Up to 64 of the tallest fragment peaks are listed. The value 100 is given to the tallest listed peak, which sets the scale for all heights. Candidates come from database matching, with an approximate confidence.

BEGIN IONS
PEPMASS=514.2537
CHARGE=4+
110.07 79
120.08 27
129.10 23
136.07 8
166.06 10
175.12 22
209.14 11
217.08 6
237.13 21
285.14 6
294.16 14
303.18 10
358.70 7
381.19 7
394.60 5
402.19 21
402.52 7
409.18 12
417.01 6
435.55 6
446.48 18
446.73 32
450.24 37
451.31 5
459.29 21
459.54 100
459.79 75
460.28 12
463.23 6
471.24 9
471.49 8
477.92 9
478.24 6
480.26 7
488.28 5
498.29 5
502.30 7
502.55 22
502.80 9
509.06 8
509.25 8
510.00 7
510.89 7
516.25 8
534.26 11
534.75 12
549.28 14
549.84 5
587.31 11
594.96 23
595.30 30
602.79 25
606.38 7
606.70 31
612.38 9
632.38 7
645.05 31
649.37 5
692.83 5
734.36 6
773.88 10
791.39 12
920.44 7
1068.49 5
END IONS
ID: GDVHVDKVHFEGFHFQR (0.99)
Backbone bonds with an ion: 13 of 16 | Residues whose order the peaks leave open: G1-D2, K7-V8, G12-F13
Matched peaks:
m/z 110.07: immonium H
m/z 120.08: immonium F
m/z 175.12: y(1)
m/z 294.16: y(4)^2
m/z 303.18: y(2)
m/z 381.19: a(4)
m/z 402.19: y(9)^3
m/z 409.18: b(4)
m/z 446.48: y(14)^4
m/z 446.73: y(14)^4 13C
m/z 450.24: y(3)
m/z 471.24: y(15)^4
m/z 471.49: y(15)^4 13C
m/z 477.92: y(11)^3
m/z 510.00: parent-17^4
m/z 516.25: y(12)^3
m/z 534.26: y(8)^2
m/z 534.75: y(8)^2 13C
m/z 549.28: y(13)^3
m/z 587.31: y(4)
m/z 594.96: y(14)^3
m/z 595.30: y(14)^3 13C
m/z 602.79: y(9)^2
m/z 734.36: b(13)^2
m/z 773.88: y(12)^2
m/z 791.39: y(6)
m/z 920.44: y(7)

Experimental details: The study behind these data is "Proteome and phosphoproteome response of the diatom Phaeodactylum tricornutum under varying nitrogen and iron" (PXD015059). The sample: organism: Phaeodactylum tricornutum; material: cells. Digestion of the proteins employed trypsin. The instrument used was LTQ Orbitrap Velos.